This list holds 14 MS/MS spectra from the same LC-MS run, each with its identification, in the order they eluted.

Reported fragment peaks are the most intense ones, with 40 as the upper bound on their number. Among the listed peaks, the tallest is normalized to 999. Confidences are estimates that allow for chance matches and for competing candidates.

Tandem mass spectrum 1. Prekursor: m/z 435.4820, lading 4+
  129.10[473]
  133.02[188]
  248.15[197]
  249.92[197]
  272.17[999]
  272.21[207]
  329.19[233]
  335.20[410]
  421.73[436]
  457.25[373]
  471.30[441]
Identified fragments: 272.17: y2, 471.30: y4, 329.19: y6++, 421.73: y9++, 457.25: y10++
Proposed peptide: DKKPEVEAGAGDAAKPR (90%)
Calculated mass: 1737.9010 Da

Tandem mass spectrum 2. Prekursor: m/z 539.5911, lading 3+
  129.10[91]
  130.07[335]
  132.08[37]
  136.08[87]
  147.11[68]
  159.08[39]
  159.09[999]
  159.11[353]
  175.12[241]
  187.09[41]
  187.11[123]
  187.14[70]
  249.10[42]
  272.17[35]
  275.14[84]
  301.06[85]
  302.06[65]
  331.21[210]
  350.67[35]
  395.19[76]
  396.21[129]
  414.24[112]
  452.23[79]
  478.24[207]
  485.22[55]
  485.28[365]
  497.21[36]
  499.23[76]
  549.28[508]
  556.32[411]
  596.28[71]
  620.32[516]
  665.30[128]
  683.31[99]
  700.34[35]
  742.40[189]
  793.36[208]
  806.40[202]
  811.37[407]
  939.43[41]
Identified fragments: 175.12: y1, 331.21: y3, 478.24: y4, 549.28: y5, 275.14: y5++, 620.32: y6, 806.40: y7, 187.11: b2, 452.23: b4, 596.28: b6, 683.31: b7, 811.37: b8, 499.23: b9++, 414.24: y4-CH4SO, 485.28: y5-CH4SO, 556.32: y6-CH4SO, 742.40: y7-CH4SO, 395.19: y7-NH3++, 665.30: b7-H2O, 793.36: b8-H2O, 159.11: a2, 159.09: immonium W
Proposed peptide: SVQHSGSQWAAM(ox)GVR (99%)
Calculated mass: 1615.7525 Da

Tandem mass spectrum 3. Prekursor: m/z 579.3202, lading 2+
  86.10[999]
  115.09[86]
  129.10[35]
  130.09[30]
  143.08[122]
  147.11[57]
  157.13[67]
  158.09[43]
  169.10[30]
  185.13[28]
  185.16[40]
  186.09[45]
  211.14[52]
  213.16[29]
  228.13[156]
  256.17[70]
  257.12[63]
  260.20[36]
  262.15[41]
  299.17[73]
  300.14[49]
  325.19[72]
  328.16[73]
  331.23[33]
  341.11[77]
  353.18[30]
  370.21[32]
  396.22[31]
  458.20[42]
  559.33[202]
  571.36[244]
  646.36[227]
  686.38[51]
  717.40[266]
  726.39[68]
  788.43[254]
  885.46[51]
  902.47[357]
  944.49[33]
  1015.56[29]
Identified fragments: 147.11: y1, 260.20: y2, 331.23: y3, 559.33: y5, 646.36: y6, 717.40: y7, 788.43: y8, 902.47: y9, 1015.56: y10, 143.08: b2, 256.17: b3, 370.21: b4, 129.10: y1-H2O, 130.09: y1-NH3, 885.46: y9-NH3, 353.18: b4-NH3, 115.09: a2, 157.13: internal AI-CO, 158.09: internal NA-CO, 185.13: internal AI, 186.09: internal NA, 228.13: internal IN, 257.12: internal NAA, 299.17: internal AIN, 300.14: internal PMA, 86.10: immonium L/I
Proposed peptide: AAINAASPMALK (99%)
Calculated mass: 1156.6274 Da

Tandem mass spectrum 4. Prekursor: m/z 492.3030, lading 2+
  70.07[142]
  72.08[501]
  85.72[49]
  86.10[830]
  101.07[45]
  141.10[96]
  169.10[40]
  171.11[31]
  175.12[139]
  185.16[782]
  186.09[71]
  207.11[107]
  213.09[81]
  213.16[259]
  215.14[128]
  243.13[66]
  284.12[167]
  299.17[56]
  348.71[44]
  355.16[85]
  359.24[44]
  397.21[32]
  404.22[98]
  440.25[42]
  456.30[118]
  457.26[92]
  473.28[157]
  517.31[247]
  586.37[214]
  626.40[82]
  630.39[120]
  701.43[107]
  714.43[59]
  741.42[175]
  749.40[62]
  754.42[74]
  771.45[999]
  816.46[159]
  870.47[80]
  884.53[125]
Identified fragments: 175.12: y1, 359.24: y3, 473.28: y4, 586.37: y5, 714.43: y6, 771.45: y7, 884.53: y8, 213.16: b2, 754.42: y7-NH3, 185.16: a2, 171.11: internal LG, 186.09: internal GQ, 299.17: internal LGQ, 72.08: immonium V, 86.10: immonium L/I, 101.07: immonium Q
Proposed peptide: VLGQINALR (99%)
Calculated mass: 982.5924 Da

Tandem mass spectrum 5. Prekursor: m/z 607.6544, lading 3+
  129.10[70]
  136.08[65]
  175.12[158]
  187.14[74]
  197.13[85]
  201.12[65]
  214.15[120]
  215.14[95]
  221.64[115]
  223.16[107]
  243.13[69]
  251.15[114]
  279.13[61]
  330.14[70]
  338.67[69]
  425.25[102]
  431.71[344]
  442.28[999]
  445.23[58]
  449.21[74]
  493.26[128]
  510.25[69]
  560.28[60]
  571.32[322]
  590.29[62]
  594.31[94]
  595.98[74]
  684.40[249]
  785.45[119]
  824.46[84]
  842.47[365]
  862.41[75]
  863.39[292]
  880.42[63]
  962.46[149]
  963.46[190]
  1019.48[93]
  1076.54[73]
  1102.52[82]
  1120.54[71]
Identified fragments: 175.12: y1, 442.28: y4, 221.64: y4++, 571.32: y5, 684.40: y6, 785.45: y7, 842.47: y8, 880.42: b8, 425.25: y4-NH3, 824.46: y8-H2O, 590.29: b5-NH3, 338.67: b6-H2O++, 862.41: b8-H2O, 863.39: b8-NH3, 431.71: b8-H2O++, 962.46: b9-NH3, 1019.48: b10-NH3, 510.25: b10-NH3++, 1120.54: b11-NH3, 560.28: b11-H2O++, 214.15: a2, 187.14: internal TL-CO, 197.13: internal TL-H2O, 215.14: internal TL, 243.13: internal LE
Proposed peptide: QLVEHSADVGTLEPGLR (90%)
Calculated mass: 1819.9428 Da

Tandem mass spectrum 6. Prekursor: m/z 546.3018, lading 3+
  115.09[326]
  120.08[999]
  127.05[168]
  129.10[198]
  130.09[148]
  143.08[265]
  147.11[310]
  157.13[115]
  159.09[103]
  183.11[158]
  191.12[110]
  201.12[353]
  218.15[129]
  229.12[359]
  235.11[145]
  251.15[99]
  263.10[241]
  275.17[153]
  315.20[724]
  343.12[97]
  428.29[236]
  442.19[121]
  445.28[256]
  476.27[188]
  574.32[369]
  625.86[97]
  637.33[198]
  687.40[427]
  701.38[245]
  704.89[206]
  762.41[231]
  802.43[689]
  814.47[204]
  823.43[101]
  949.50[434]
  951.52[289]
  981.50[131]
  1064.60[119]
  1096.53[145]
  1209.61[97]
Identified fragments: 147.11: y1, 218.15: y2, 315.20: y3, 428.29: y4, 701.38: y7, 814.47: y8, 951.52: y9, 476.27: y9++, 1064.60: y10, 625.86: y12++, 704.89: y14++, 762.41: y15++, 229.12: b2, 823.43: b8, 1209.61: b12, 129.10: y1-H2O, 130.09: y1-NH3, 201.12: a2, 251.15: internal IH
Proposed peptide: IDSASVIHISADIPAK (99%)
Calculated mass: 1635.8832 Da

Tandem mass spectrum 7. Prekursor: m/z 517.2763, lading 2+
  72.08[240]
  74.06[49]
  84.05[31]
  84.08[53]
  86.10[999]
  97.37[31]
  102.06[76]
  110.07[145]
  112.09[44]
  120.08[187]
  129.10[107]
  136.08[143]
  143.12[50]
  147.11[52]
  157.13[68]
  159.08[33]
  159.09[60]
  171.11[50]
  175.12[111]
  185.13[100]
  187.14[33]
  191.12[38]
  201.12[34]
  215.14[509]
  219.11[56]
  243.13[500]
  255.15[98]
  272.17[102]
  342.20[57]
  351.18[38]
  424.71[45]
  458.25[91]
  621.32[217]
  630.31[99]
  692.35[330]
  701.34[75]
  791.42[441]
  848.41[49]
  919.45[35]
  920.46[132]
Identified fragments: 175.12: y1, 272.17: y2, 458.25: y3, 621.32: y4, 692.35: y5, 791.42: y6, 920.46: y7, 243.13: b2, 342.20: b3, 255.15: y2-NH3, 215.14: a2, 143.12: internal VA-CO, 171.11: internal VA, 72.08: immonium V, 84.05: immonium E-H2O, 86.10: immonium L/I, 102.06: immonium E, 112.09: immonium R-NH3, 136.08: immonium Y, 159.09: immonium W
Proposed peptide: LEVAYWPR (99%)
Calculated mass: 1032.5393 Da

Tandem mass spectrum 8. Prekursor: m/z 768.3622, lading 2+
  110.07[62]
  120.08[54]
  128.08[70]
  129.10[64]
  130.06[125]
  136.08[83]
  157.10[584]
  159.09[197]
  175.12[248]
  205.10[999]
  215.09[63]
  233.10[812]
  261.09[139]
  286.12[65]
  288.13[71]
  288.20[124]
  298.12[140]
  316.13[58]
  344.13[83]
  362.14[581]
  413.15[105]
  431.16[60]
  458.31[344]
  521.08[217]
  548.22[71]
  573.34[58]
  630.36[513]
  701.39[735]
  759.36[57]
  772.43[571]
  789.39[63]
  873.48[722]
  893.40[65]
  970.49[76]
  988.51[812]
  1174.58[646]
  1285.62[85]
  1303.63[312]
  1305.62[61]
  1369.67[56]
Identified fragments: 175.12: y1, 288.20: y2, 458.31: y4, 573.34: y5, 630.36: y6, 701.39: y7, 772.43: y8, 873.48: y9, 988.51: y10, 1174.58: y11, 1303.63: y12, 233.10: b2, 362.14: b3, 548.22: b4, 970.49: y10-H2O, 1285.62: y12-H2O, 215.09: b2-H2O, 344.13: b3-H2O, 205.10: a2, 759.36: precursor-H2O++, 261.09: internal ME, 288.13: internal EW-CO, 298.12: internal EW-H2O, 316.13: internal EW, 413.15: internal EWD-H2O, 431.16: internal EWD, 159.09: immonium W
Proposed peptide: TMEWDTAAGDAVLR (99%)
Calculated mass: 1534.7086 Da

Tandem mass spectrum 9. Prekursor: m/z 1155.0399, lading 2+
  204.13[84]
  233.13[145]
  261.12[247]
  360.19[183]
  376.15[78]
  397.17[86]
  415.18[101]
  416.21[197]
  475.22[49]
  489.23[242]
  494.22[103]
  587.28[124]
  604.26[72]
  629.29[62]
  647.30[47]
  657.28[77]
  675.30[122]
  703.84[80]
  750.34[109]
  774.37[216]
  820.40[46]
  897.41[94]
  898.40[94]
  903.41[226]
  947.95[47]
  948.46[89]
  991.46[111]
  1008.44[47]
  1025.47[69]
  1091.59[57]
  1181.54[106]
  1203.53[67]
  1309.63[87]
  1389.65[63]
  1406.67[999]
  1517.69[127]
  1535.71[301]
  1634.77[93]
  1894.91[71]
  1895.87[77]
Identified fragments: 204.13: y2, 416.21: y4, 587.28: y6, 750.34: y7, 897.41: y8, 1025.47: y9, 1181.54: y11, 1309.63: y13, 1406.67: y14, 703.84: y14++, 1535.71: y15, 1634.77: y16, 1894.91: y18, 947.95: y18++, 415.18: b4, 675.30: b6, 774.37: b7, 903.41: b8, 1008.44: y9-NH3, 1389.65: y14-NH3, 1517.69: y15-H2O, 397.17: b4-H2O, 494.22: b5-H2O, 657.28: b6-H2O, 647.30: a6, 233.13: internal PY-CO, 261.12: internal PY, 360.19: internal PYV, 376.15: internal DPY, 475.22: internal DPYV, 489.23: internal LDPY, 948.46: y18++ M+1
Proposed peptide: EGLDPYVEPGAGVQFYGNPDGK (99%)
Calculated mass: 2308.0648 Da

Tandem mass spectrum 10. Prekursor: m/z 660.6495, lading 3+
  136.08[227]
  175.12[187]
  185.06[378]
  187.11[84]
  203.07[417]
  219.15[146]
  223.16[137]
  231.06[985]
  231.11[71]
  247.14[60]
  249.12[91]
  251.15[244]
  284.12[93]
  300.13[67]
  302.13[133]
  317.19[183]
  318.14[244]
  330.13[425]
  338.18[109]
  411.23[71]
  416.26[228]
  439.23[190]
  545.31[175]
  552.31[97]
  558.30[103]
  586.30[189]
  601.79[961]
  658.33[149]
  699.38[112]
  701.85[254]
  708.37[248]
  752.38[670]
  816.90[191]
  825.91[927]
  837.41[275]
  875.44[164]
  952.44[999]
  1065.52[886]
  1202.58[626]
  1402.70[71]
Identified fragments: 175.12: y1, 317.19: y3, 416.26: y4, 545.31: y5, 708.37: y6, 837.41: y7, 952.44: y8, 1065.52: y9, 1202.58: y10, 601.79: y10++, 658.33: y11++, 1402.70: y12, 701.85: y12++, 752.38: y13++, 825.91: y14++, 875.44: y15++, 231.06: b2, 330.13: b3, 816.90: y14-H2O++, 203.07: a2, 302.13: a3, 219.15: internal VF-CO, 223.16: internal IH-CO, 231.11: internal FT-H2O, 247.14: internal VF, 249.12: internal FT, 251.15: internal IH, 338.18: internal SIH, 439.23: internal TSIH, 136.08: immonium Y
Proposed peptide: DDVFTSIHIDEYEVAAR (99%)
Calculated mass: 1978.9272 Da

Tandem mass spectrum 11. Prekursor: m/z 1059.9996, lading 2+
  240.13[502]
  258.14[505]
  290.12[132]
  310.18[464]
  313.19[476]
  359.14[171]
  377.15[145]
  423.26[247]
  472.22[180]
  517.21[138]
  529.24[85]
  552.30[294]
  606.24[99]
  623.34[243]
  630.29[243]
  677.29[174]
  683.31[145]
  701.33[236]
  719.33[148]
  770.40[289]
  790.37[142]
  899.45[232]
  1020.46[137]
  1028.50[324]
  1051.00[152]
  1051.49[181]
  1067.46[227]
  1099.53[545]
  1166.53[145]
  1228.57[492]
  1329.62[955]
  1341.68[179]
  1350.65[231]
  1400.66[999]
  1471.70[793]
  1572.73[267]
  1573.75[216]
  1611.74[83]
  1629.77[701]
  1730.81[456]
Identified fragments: 310.18: y2, 423.26: y3, 552.30: y4, 623.34: y5, 770.40: y6, 899.45: y7, 1028.50: y8, 1099.53: y9, 1228.57: y10, 1329.62: y11, 1400.66: y12, 1471.70: y13, 1572.73: y14, 1629.77: y15, 1730.81: y16, 258.14: b3, 719.33: b8, 790.37: b9, 1020.46: b11, 1611.74: y15-H2O, 240.13: b3-H2O, 472.22: b5-H2O, 529.24: b6-H2O, 630.29: b7-H2O, 701.33: b8-H2O, 1051.00: precursor-H2O++, 1051.49: precursor-NH3++, 290.12: internal GMT, 377.15: internal SGMT
Proposed peptide: LSGMTGTAATEAEEFAEIYK (99%)
Calculated mass: 2117.9827 Da

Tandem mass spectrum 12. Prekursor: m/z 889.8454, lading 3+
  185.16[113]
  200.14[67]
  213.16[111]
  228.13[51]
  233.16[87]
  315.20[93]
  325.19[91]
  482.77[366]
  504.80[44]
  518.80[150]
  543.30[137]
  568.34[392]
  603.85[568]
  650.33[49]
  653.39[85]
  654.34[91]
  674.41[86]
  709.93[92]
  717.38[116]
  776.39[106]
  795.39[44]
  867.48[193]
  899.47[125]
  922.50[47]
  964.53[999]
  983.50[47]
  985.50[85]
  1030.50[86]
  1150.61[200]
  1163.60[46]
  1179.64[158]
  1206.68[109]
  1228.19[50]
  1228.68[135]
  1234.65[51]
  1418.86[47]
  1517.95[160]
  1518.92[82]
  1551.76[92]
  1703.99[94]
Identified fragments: 315.20: y3, 543.30: y5, 867.48: y8, 964.53: y9, 482.77: y9++, 1150.61: y10, 1228.19: y23++, 213.16: b2, 568.34: b11++, 674.41: b13++, 1418.86: b14, 709.93: b14++, 1703.99: b16, 200.14: y2-H2O, 185.16: a2, 228.13: internal VQ, 325.19: internal PVQ, 650.33: internal PPVQPM, 1228.68: y23++ M+1
Proposed peptide: VLPGFGTRPLPIVAVWPPVQPMPAK (90%)
Calculated mass: 2666.5135 Da

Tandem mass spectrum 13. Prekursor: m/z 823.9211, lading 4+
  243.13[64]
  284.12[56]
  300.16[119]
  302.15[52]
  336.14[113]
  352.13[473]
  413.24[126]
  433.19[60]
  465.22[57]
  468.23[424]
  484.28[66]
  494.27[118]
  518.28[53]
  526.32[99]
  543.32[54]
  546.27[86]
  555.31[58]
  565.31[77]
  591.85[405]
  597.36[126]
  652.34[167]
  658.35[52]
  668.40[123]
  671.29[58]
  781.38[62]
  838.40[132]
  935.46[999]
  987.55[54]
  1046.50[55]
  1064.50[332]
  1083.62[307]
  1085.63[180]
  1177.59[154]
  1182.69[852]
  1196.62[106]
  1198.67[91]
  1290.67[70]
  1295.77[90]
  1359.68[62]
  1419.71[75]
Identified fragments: 494.27: y4, 565.31: y5, 652.34: y6, 781.38: y7, 838.40: y8, 935.46: y9, 468.23: y9++, 1064.50: y10, 1177.59: y11, 1290.67: y12, 1419.71: y13, 300.16: b3, 413.24: b4, 526.32: b5, 597.36: b6, 668.40: b7, 1196.62: b12, 1359.68: b13, 1046.50: y10-H2O, 243.13: internal LE, 284.12: internal EPG
Proposed peptide: GLELLAAGQDIDYVGATSVELIEPGESAGVYR (99%)
Calculated mass: 3291.6511 Da
Looks chimeric with: GFM(ox)LPPGLAIVGFSPK, charge 2, m/z 823.95; its peaks: 352.13: b3, 465.22: b4, 1085.63: y11, 1182.69: y12, 1295.77: y13

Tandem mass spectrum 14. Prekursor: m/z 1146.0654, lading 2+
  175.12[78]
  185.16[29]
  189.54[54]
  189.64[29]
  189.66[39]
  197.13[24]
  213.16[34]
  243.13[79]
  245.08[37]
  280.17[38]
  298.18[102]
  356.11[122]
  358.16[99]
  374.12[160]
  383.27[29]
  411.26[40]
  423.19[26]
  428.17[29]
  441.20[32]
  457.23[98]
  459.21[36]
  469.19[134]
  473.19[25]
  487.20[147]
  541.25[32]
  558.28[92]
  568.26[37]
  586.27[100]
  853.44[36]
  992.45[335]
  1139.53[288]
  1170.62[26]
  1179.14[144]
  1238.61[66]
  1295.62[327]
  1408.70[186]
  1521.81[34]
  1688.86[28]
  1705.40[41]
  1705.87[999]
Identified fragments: 175.12: y1, 992.45: y8, 1139.53: y9, 1238.61: y10, 1295.62: y11, 1408.70: y12, 1705.87: y15, 853.44: y15++, 245.08: b2, 374.12: b3, 487.20: b4, 586.27: b5, 1688.86: y15-NH3, 356.11: b3-H2O, 469.19: b4-H2O, 568.26: b5-H2O, 459.21: a4, 558.28: a5, 185.16: internal LV-CO, 197.13: internal VP, 213.16: internal LV, 243.13: internal EL, 280.17: internal PSL-H2O, 298.18: internal PSL, 358.16: internal DEL, 383.27: internal LIGV, 411.26: internal PSLI, 457.23: internal DELV
Proposed peptide: EDELVPSLIGVFPGANWYER (99%)
Calculated mass: 2290.1270 Da

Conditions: The sample was taken from Paracoccus denitrificans SD1. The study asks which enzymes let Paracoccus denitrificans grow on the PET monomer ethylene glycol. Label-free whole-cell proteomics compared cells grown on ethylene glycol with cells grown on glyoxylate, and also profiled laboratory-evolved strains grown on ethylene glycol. The sample: material: cells. The digestion used trypsin. The spectra come from Orbitrap Exploris 480, and fragmentation was by HCD.